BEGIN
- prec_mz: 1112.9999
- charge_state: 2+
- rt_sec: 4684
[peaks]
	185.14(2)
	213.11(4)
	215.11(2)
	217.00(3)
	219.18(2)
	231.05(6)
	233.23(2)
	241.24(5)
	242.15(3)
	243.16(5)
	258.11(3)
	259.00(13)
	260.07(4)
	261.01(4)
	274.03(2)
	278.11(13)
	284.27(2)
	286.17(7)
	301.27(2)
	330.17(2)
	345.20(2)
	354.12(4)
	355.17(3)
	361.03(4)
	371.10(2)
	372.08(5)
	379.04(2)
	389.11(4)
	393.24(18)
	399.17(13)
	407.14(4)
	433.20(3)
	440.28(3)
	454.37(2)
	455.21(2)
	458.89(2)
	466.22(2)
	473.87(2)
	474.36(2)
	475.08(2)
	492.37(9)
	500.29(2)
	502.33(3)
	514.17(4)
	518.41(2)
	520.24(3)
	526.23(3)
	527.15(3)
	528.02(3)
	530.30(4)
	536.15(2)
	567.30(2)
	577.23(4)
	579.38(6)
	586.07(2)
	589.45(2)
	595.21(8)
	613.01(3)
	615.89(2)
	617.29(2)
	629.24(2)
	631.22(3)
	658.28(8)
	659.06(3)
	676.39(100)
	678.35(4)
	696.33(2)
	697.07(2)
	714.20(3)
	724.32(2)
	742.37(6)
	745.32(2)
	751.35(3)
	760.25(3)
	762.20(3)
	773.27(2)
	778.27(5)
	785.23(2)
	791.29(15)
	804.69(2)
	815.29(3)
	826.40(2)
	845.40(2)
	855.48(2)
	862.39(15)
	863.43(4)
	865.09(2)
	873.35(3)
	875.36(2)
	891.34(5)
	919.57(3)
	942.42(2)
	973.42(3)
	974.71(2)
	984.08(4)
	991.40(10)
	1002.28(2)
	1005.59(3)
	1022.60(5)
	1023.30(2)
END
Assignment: EELN[+0.9840]GSFLNQTEADPSVDMK
Assignment confidence: 95%
Modifications: deamidation on N4 | Chemical formula: C93H145N23O38S | Calculated mass: 2223.9842 Da | Matched intensity: 52% | Backbone bonds with an ion: 13 of 19 | Protein: Serine/arginine repetitive matrix protein 2 (Srrm2, Q8BTI8) | Position in protein: 1310-1329 | Species: Mus musculus | Measured neutral mass: 2223.985 Da | Order taken from the database: N4-S6, N9-T11, M19-K20
Fragment matches: 278.11 [y2]; 393.24 [y3]; 492.37 [y4]; 579.38 [y5]; 676.39 [y6]; 791.29 [y7]; 862.39 [y8]; 991.40 [y9]; 259.00 [b2]; 372.08 [b3]; 631.22 [b6]; 778.27 [b7]; 891.34 [b8]; 658.28 [y6-H2O]; 773.27 [y7-H2O]; 973.42 [y9-H2O]; 354.12 [b3-H2O]; 526.23 [b5-H2O]; 760.25 [b7-H2O]; 873.35 [b8-H2O]; 231.05 [a2]

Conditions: Sample from Mus musculus. GFP-sorted MEFs lysed in 6 M urea/200 mM ammonium bicarbonate, sonicated, digested with trypsin and Lys-C; 2 µg analysed label-free by LC-MS/MS with a 90 min gradient on an Orbitrap Eclipse; Proteome Discoverer/Mascot search. The sample: material: oncogene-expressing (E1A, HRas G12V) mouse embryonic fibroblasts; genotype: Rnf144b knockdown (shRNA); medium: DMEM with 10% FBS. Proteins were cut into peptides with trypsin. Recorded with HCD fragmentation (instrument: Orbitrap Eclipse). Fragment tolerance: 0.5 m/z.